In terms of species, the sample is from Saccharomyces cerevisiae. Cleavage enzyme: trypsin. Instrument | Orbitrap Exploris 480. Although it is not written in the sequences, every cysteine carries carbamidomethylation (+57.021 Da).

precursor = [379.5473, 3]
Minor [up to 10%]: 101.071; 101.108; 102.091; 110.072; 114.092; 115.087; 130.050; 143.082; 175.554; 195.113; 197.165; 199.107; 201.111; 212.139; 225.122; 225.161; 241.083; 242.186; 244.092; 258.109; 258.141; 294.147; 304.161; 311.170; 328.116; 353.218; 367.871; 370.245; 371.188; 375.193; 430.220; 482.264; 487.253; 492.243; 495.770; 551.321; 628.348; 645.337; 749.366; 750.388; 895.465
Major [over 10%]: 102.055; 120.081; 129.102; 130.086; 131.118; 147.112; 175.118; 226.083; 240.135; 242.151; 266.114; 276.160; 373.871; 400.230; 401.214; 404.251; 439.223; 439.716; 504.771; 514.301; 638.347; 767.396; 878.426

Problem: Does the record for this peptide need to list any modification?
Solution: No reportable modification.

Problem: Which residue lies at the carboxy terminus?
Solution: Lysine, symbol K.

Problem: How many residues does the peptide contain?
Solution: It contains 9 residues.

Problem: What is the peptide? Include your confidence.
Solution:
1) KLQESFKEK: 99%

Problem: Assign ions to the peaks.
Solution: 129.10 (y(1)-H2O) | 120.08 (immonium F) | 102.06 (immonium E) | 767.40 (y(6)) | 147.11 (y(1)) | 373.87 (parent-NH3+++) | 404.25 (y(3)) | 130.09 (y(1)-NH3) | 439.72 (y(7)-NH3++) | 439.22 (y(7)-H2O++) | 276.16 (y(2)) | 638.35 (y(5)) | 242.15 (int(LQ)) | 504.77 (y(8)++) | 878.43 (y(7)-NH3) | 551.32 (y(4)) | 487.25 (b(8)-NH3++) | 482.26 (b(4)-NH3) | 353.22 (b(3)-NH3) | 258.14 (y(2)-H2O) | 495.77 (b(8)++) | 375.19 (y(6)-H2O++) | 101.11 (a(1)) | 225.16 (b(2)-NH3) | 258.11 (int(QE)) | 370.25 (b(3)) | 311.17 (y(5)-NH3++) | 101.07 (immonium Q) | 242.19 (b(2)) | 895.47 (y(7)) | 492.24 (int(ESFK))

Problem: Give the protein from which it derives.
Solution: Mitochondrial inner membrane protein OXA1 (OXA1, P39952), residues 375 to 383.